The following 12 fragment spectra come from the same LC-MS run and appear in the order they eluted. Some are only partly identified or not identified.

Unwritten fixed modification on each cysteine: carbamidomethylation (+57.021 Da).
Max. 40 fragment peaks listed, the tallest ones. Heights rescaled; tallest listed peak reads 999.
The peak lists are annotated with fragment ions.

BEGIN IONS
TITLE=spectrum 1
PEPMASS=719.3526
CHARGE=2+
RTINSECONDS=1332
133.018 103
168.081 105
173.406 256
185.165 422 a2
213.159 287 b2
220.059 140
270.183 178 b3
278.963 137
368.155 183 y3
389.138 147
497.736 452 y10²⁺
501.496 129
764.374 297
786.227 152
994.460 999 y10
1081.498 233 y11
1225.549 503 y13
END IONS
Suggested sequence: VIGSSPSGGQSIHPD (confidence 0.90)
Measured neutral mass: 1436.691 Da; Peptide ends: one end was not made by the enzyme

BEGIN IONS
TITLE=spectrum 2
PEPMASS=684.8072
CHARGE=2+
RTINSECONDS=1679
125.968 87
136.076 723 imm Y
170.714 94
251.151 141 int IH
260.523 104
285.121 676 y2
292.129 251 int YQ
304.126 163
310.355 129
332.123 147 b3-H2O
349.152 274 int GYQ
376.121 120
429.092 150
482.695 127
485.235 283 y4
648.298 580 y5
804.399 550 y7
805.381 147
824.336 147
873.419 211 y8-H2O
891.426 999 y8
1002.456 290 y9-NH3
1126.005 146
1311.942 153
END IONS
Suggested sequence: EGYQSGVYSIHE (confidence 0.90)
Measured neutral mass: 1367.600 Da; Peptide ends: one end was not made by the enzyme

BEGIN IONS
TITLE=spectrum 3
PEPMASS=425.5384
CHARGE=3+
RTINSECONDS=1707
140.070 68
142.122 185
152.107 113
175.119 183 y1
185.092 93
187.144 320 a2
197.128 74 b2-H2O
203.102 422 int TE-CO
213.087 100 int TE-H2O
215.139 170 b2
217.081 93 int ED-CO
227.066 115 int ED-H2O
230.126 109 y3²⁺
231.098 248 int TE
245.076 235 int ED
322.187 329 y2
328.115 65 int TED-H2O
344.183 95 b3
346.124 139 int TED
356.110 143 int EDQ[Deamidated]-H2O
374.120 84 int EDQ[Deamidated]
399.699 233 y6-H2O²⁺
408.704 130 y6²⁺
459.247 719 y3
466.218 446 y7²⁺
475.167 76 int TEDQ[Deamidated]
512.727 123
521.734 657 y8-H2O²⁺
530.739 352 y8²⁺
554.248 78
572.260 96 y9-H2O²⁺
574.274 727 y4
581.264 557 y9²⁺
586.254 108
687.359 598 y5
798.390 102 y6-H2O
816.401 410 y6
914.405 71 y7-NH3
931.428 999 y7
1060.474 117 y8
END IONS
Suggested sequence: LTEDQ[Deamidated]LDHFR (confidence 0.99)
Measured neutral mass: 1273.593 Da

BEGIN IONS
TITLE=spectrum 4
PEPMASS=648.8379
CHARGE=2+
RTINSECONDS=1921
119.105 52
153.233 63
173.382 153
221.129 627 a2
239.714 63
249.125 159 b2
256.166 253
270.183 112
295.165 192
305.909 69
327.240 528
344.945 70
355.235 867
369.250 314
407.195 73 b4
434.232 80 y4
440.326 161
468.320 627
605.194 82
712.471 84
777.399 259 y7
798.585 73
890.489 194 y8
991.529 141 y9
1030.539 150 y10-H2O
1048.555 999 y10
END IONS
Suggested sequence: TFGTLETLTN[Deamidated]AK (confidence 0.80)
Measured neutral mass: 1295.661 Da

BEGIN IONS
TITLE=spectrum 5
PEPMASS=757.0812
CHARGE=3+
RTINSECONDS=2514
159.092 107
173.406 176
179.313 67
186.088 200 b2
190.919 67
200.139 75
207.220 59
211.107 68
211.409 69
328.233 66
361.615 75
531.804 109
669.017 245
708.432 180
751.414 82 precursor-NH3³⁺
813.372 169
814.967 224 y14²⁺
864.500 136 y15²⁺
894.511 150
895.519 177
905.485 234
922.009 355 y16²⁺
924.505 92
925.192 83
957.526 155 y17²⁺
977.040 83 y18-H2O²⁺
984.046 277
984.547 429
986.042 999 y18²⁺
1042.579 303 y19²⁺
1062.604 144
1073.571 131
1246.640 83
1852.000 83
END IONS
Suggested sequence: ANLGADVLATLHN[Deamidated]SFLLTNKR (confidence 0.50); or ANLGADVLATLHNSFLLTN[Deamidated]KR (confidence 0.25)
Measured neutral mass: 2268.222 Da

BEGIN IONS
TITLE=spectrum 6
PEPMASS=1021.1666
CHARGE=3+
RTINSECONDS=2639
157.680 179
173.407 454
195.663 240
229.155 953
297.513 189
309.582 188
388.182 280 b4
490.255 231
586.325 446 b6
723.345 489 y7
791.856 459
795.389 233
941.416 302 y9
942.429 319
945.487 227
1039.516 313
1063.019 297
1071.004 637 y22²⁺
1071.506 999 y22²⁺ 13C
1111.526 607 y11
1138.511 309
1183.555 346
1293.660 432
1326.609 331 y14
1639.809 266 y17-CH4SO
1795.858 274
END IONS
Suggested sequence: STQAVVLGYPEGGPLTYGSAGIM[Oxidation]AGFDATGR selected as M+2 (confidence 0.60)
Measured neutral mass: 3060.478 Da (M+2 peak)

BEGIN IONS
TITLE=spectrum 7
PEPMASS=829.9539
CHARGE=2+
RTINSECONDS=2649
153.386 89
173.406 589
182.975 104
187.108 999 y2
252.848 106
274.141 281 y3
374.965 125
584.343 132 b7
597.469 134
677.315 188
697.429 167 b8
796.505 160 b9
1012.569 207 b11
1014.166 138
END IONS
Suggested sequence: AAGATVLLVTDPYLSPA (confidence 0.90)
Measured neutral mass: 1657.893 Da; Peptide ends: one end was not made by the enzyme

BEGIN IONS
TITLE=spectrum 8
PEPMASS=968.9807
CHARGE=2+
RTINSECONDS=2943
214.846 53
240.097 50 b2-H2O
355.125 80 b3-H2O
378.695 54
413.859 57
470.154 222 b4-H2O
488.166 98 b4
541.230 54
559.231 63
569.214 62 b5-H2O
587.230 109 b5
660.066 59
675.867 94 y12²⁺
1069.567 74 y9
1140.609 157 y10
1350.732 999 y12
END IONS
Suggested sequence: EQDDVPIAEDLFYALAK (confidence 0.90)
Measured neutral mass: 1935.947 Da; Peptide ends: one end was not made by the enzyme

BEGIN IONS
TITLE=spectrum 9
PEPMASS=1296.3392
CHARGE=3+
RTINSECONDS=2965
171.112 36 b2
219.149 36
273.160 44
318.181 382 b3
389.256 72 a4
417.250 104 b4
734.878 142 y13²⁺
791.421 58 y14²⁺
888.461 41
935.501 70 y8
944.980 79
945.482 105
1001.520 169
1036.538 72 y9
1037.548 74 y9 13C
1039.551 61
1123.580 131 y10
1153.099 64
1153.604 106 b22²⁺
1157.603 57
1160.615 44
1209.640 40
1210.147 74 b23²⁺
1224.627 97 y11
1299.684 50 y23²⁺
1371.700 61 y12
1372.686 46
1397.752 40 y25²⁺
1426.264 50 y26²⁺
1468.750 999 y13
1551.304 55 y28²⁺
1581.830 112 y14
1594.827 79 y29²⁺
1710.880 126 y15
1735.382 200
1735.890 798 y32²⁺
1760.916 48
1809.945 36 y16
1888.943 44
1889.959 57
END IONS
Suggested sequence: AVFVPNASYSGPVKPSLSQ[Deamidated]FVELPFTSTSAEFNVLR (confidence 0.80)
Measured neutral mass: 3885.996 Da

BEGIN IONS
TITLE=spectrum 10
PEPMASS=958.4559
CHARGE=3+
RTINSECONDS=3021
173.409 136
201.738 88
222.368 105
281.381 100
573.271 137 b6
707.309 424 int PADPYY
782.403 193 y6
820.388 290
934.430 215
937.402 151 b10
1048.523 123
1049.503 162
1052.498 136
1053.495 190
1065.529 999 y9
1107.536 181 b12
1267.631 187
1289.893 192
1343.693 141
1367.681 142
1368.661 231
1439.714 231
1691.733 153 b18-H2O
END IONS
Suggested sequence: AIMDAASGGYGLIDGTDTVPADPYYLNL (confidence 0.60)
Measured neutral mass: 2872.346 Da

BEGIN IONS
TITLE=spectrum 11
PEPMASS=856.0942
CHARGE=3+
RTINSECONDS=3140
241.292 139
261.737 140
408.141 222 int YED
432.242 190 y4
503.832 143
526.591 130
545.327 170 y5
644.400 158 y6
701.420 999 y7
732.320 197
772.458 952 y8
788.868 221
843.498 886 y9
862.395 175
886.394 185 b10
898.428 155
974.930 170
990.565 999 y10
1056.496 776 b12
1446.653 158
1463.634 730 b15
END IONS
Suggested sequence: N[Deamidated]GADGLNAATGIYEDLFAAGVIDAVK (confidence 0.80)
Measured neutral mass: 2565.261 Da

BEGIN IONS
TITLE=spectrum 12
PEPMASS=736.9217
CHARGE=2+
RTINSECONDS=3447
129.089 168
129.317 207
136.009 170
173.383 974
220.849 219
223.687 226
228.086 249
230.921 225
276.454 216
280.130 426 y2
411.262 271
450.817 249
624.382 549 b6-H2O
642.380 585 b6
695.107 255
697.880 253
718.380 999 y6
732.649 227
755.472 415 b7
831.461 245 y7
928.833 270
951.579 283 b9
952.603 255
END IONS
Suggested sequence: LSLSQILPVIENF (confidence 0.90)
Measured neutral mass: 1471.829 Da; Peptide ends: one end was not made by the enzyme

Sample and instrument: The sample under study is from Ferrimicrobium acidiphilum DSM 19497. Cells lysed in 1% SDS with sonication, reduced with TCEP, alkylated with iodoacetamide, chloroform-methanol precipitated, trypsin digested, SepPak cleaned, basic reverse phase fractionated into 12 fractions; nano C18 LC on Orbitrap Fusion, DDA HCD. The peptides come from proteins digested with trypsin. Mass spectrometer Orbitrap Fusion, fragmentation HCD.